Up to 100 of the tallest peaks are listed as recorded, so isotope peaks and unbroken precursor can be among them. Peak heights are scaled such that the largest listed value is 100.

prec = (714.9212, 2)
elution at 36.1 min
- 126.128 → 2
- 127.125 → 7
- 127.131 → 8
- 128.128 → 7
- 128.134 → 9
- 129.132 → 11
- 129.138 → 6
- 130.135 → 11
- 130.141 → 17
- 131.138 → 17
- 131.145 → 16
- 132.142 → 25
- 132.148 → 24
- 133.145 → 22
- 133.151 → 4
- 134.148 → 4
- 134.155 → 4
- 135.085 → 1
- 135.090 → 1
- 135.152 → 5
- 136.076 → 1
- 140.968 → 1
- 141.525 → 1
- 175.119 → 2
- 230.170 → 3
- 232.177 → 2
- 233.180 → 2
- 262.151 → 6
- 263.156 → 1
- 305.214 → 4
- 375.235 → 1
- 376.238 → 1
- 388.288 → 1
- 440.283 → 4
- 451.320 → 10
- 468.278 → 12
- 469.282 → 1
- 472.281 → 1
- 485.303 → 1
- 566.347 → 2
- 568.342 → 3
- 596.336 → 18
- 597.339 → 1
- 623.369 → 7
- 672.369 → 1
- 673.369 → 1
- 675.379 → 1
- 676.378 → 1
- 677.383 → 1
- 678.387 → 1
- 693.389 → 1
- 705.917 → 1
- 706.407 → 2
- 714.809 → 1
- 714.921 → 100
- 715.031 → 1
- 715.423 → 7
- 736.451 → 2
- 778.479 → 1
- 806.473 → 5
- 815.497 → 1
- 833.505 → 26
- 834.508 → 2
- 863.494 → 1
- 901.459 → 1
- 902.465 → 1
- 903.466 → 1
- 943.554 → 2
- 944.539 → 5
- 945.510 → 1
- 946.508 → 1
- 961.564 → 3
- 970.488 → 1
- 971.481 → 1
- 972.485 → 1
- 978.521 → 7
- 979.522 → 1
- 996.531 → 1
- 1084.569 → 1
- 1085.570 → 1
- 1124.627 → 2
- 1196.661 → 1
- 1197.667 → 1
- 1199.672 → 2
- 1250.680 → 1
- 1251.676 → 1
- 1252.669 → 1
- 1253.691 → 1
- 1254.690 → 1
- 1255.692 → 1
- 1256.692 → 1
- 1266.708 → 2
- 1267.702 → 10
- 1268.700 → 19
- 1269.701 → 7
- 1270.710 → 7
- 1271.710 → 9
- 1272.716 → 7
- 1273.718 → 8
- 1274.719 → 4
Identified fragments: 451.320 is y1 +K(tmtpro) | 566.347 is y2 +D | 623.369 is y3 +G | 736.451 is y4 +L | 833.505 is y5 +P | 961.564 is y6 +Q | 468.278 is b1 +(tmtpro)-Y | 596.336 is b2 +Q | 693.389 is b3 +P | 806.473 is b4 +L | 863.494 is b5 +G | 978.521 is b6 +D | 815.497 is y5-H2O | 943.554 is y6-H2O | 944.539 is y6-NH3 | 472.281 is y6-H2O++ | 675.379 is b3-H2O | 440.283 is a1 | 568.342 is a2 | 778.479 is a4 | 705.917 is prec-H2O++ | 706.407 is prec-NH3++ | 714.921 is prec++ | 136.076 is Y immonium | 305.214 is tag ion | 126.128 is reporter ion | 127.125 is reporter ion | 127.131 is reporter ion | 128.128 is reporter ion | 128.134 is reporter ion | 129.132 is reporter ion | 129.138 is reporter ion | 130.135 is reporter ion | 130.141 is reporter ion | 131.138 is reporter ion | 131.145 is reporter ion | 132.142 is reporter ion | 132.148 is reporter ion | 133.145 is reporter ion | 133.151 is reporter ion | 134.148 is reporter ion | 134.155 is reporter ion | 135.152 is reporter ion | 469.282 is b1 isotope | 597.339 is b2 isotope | 715.423 is prec++ isotope | 834.508 is y5 isotope | 979.522 is b6 isotope
Proposed sequence: (tmtpro)-YQPLGDK(tmtpro), probability 0.99
Modifications: a TMTpro tag on the N-terminus and a TMTpro tag on K7 | Formula: C53[13C]14H107N11[15N]4O18 | Calculated mass: 1427.8270 Da | Intensity explained: 78% | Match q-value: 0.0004 | Observed mass: 1427.828 Da | Stretches of unproven order: none

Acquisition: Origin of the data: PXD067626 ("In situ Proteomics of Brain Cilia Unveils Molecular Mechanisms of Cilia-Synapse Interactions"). Species: Mus musculus. Sample conditions: extract: streptavidin-enriched biotinylated proteins; fraction: fraction 6. Digestion protease: trypsin. The technique used to fragment the peptides was HCD.